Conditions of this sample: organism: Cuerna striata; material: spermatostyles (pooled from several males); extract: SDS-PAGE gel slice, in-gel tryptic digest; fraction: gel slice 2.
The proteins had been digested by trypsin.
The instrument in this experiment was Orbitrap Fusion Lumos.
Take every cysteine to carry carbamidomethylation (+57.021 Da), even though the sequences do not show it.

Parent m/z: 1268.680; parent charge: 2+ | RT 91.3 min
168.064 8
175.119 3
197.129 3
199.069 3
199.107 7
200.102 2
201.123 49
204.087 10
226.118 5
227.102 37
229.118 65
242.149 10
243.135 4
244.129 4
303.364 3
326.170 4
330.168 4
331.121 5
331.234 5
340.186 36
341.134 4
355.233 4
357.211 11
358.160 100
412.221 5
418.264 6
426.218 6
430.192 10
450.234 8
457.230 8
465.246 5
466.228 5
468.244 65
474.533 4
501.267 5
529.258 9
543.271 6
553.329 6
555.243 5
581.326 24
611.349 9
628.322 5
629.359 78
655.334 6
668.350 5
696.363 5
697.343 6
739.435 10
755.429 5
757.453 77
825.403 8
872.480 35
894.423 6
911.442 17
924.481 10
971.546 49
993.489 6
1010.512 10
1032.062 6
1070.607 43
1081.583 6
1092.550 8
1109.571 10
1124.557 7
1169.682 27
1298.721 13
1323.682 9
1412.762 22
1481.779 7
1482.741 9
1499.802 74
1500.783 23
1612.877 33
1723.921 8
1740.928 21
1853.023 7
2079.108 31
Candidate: DLEVPELQISNEVVVDKPNSLAK (prob. 99%)
Molecular formula: C111H186N28O39
Theoretical neutral mass: 2535.3432 Da
Share of listed intensity explained: 76%
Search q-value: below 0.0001
Neutral mass: 2535.345 Da
Order taken from the database: D1-L2, P5-L7, P18-N19, L21-K23
Peak identities:
197.13 → VP internal
199.11 → PE-28 internal
201.12 → a2
227.10 → PE internal
229.12 → b2
242.15 → LQ internal
244.13 → DK internal
326.17 → EVP internal
330.17 → a3
331.12 → SNE internal
331.23 → y3
340.19 → PEL internal
355.23 → LQI internal
358.16 → b3
418.26 → y4
430.19 → SNEV internal
457.23 → b4
468.24 → PELQ internal
581.33 → PELQI internal
611.35 → y6-18
629.36 → y6
739.44 → y7-18
757.45 → y7
872.48 → y8
971.55 → y9
1032.06 → y19-17(2+)
1070.61 → y10
1081.58 → y20-17(2+)
1169.68 → y11
1298.72 → y12
1412.76 → y13
1481.78 → y14-18
1499.80 → y14
1612.88 → y15
1723.92 → y16-17
1740.93 → y16